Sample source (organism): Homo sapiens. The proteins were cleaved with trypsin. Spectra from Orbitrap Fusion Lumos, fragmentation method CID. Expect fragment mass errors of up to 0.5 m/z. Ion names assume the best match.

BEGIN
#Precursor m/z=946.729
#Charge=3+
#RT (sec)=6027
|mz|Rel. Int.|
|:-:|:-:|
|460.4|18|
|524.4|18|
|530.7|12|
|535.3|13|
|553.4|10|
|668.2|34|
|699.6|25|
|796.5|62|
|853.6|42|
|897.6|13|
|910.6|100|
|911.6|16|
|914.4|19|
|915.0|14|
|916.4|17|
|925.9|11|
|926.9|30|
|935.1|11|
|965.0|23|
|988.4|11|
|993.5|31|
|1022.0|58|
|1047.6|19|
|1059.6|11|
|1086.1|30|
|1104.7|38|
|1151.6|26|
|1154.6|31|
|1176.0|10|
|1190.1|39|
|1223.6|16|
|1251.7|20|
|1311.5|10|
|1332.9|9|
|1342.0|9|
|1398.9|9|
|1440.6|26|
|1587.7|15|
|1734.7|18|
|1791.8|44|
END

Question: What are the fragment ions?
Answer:
460.4 y4
796.5 y8
853.6 y9 +G
910.6 y10 +G
1047.6 y11 +H
524.4 y11²⁺
1104.7 y12 +G
1251.7 y13 +F
1398.9 y14 +F
925.9 y17²⁺ +YC[+57.0215]E
1086.1 y19²⁺ +C[+57.0215]C[+57.0215]
1223.6 y21²⁺ +C[+57.0215]D
553.4 b2 +[+229.1629]-YC[+57.0215]
668.2 b3 +D
988.4 b5 +C[+57.0215]C[+57.0215]
1151.6 b6 +Y
1311.5 b7 +C[+57.0215]
1440.6 b8 +E
1587.7 b9 +F
1734.7 b10 +F
1791.8 b11 +G
965.0 b12²⁺ +H
993.5 b13²⁺ +G
1022.0 b14²⁺ +G
1154.6 b17²⁺ +PPA
1190.1 b18²⁺ +A
1332.9 b21²⁺ +PTS
535.3 b2-H2O
699.6 y7 or y14²⁺
911.6 y10 isotope

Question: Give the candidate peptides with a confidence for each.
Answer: [+229.1629]-YC[+57.0215]DC[+57.0215]C[+57.0215]YC[+57.0215]EFFGHGGPPAAPTSR [high]

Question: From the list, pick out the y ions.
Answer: y4, y8, y9, y10, y11, y12, y13, y14, y17, y19 and y21.

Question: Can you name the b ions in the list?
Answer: b2, b3, b5, b6, b7, b8, b9, b10, b11, b12, b13, b14, b17, b18 and b21.